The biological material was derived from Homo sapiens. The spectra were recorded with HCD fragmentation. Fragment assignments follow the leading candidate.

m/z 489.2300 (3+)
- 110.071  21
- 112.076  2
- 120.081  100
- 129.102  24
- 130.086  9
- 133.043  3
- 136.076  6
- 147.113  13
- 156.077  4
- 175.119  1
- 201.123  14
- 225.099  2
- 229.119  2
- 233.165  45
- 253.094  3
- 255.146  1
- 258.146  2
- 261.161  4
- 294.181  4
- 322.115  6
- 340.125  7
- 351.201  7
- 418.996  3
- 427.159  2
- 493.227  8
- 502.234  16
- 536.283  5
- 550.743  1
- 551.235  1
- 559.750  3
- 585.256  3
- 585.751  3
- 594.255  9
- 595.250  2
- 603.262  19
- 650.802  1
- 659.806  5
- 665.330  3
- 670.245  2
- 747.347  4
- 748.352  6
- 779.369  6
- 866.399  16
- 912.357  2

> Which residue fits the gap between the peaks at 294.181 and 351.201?
The difference is 57.020, which corresponds to glycine (G), residue mass 57.021.

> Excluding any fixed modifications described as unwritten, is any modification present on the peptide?
No modifications to list.

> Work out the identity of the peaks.
110.071 -> imm(H), 120.081 -> imm(F), 129.102 -> y1-H2O, 130.086 -> y1-NH3, 147.113 -> y1, 201.123 -> IS internal, 225.099 -> HS internal, 233.165 -> a2, 253.094 -> DH internal, 261.161 -> b2, 294.181 -> y2, 322.115 -> SDH-H2O internal, 340.125 -> SDH internal, 351.201 -> y3, 427.159 -> SDHS internal, 493.227 -> y9-H2O(2+), 502.234 -> y9(2+), 536.283 -> y5, 550.743 -> y10-H2O(2+), 551.235 -> y10-NH3(2+), 559.750 -> y10(2+), 594.255 -> y11-H2O(2+), 603.262 -> y11(2+), 650.802 -> y12-H2O(2+), 659.806 -> y12(2+), 665.330 -> y6, 779.369 -> y7, 866.399 -> y8

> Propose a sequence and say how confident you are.
FISDHSNEGQGFK
Chance of being right: 99%

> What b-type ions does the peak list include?
b2.

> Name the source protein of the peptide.
Cubilin (CUBN, O60494), residues 2195 to 2207.

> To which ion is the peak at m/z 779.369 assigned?
At m/z 779.369 the ion is y7, which denotes the last 7 residues (NEGQGFK), charge 1+.

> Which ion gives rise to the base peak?
m/z 120.081 is imm(F): the immonium ion of phenylalanine.